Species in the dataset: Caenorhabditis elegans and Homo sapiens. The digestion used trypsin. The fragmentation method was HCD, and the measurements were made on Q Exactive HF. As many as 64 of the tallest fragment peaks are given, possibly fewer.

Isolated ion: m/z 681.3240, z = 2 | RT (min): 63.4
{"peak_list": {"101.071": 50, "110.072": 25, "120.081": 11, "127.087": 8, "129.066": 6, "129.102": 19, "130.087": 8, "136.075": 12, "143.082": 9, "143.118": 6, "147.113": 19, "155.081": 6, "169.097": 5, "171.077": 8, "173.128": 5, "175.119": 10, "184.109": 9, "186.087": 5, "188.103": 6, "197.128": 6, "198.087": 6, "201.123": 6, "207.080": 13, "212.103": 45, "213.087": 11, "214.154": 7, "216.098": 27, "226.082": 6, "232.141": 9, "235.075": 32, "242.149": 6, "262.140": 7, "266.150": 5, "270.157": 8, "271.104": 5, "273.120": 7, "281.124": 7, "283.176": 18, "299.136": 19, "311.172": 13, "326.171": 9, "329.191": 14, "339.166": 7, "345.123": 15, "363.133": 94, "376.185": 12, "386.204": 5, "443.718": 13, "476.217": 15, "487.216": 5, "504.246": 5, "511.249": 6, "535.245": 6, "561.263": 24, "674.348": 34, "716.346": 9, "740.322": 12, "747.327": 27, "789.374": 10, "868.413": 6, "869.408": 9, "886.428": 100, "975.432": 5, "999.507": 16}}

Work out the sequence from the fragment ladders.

A neutral mass of 1360.633 Da follows from the precursor at m/z 681.3240 with charge 2+.

Here is the y series, read from the C-terminus and starting from water plus a proton (19.018):
y1 147.113: +128.095 = K
y2 262.140: +115.027 = D
y3 376.185: +114.045 = N
y4 504.246: +128.061 = Q
y5 561.263: +57.017 = G
y6 674.348: +113.085 = L/I
y7 789.374: +115.026 = D
y8 886.428: +97.054 = P
y9 999.507: +113.079 = L/I
From: last y ion; to: whole peptide (MH+); difference: 362.13 = an unresolved gap

For the b series, read from the N-terminus and start from a proton (1.007):
b2 235.075: +234.068 = a gap that may be M(+15.99) + S (this step gives no order)
b3 363.133: +128.058 = Q
b4 476.217: +113.084 = L/I

These singly charged ions give only part of the sequence: [gap 234.068]QLPDLGQNDK. Leu and Ile weigh the same, so both are written L.

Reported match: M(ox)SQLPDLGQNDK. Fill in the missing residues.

M(ox)S weighs 234.067, for the gap of 234.068.
Total: 1360.629 Da calculated, 1360.633 Da from the precursor.

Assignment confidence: 0.99
Interpreted peaks:
- y1, 147.113
- y2, 262.140
- y3, 376.185
- y4, 504.246
- y5, 561.263
- y6, 674.348
- y7, 789.374
- y8, 886.428
- y8^2+, 443.718
- y9, 999.507
- b2, 235.075
- b3, 363.133
- b4, 476.217
- y1-H2O, 129.102
- y1-NH3, 130.087
- y4-NH3, 487.216
- y8-H2O, 868.413
- y8-NH3, 869.408
- b2-CH4SO, 171.077
- b3-CH4SO, 299.136
- b3-H2O, 345.123
- a2, 207.080
- int GQ, 186.087
- int SQ-CO, 188.103
- int SQ-H2O, 198.087
- int PD, 213.087
- int QL-CO, 214.154
- int SQ, 216.098
- int QL, 242.149
- int LPD, 326.171
- int PDLGQ, 511.249
- imm. Q, 101.071